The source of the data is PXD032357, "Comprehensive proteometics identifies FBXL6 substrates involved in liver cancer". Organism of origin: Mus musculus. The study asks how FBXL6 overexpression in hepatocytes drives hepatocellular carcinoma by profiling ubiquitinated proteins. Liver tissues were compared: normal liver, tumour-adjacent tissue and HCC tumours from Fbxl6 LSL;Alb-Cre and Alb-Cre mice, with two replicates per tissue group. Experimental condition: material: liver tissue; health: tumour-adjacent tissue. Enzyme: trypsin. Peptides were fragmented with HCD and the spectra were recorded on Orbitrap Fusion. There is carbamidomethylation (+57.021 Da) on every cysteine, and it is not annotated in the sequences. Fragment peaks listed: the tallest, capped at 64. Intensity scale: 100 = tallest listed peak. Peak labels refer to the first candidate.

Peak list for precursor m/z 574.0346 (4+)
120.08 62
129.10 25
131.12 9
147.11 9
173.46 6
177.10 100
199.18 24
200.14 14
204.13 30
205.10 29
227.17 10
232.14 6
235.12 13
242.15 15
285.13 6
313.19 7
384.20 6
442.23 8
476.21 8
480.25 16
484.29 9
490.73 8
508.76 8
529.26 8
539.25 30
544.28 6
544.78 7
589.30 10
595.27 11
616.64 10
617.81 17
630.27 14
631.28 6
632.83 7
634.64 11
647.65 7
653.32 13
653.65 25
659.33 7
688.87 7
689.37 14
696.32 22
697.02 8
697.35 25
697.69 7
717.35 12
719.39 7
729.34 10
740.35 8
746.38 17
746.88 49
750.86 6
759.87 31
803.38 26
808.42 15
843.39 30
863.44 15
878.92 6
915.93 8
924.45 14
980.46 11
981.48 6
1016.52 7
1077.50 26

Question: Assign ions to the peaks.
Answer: 147.11 y1 +K, 204.13 y2 +G, 480.25 y4 +FE, 595.27 y5 +D, 696.32 y6 +T, 843.39 y7 +F, 980.46 y8 +H, 490.73 y8²⁺, 1077.50 y9 +P, 539.25 y9²⁺, 759.87 y13²⁺, 803.38 y14²⁺ +S, 924.45 y15²⁺ +K(+114.04), 616.64 y15³⁺, 659.33 y16³⁺ +Q, 697.02 y17³⁺ +L, 205.10 b2 +GF, 129.10 y1-H2O, 750.86 y13-H2O²⁺, 915.93 y15-NH3²⁺, 177.10 a2, 235.12 int PH, 242.15 int LQ, 285.13 int HF, 313.19 int PSK, 442.23 int PSKE, 484.29 int LQK(+114.04), 120.08 imm(F)

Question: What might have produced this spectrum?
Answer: GFLQK(+114.04)SPSKEPHFTDFEGK (99%)

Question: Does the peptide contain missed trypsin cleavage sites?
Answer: 1, after K9.

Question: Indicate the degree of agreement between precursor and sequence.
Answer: The calculated value is m/z 574.0367, and the resulting error is -3.6 ppm.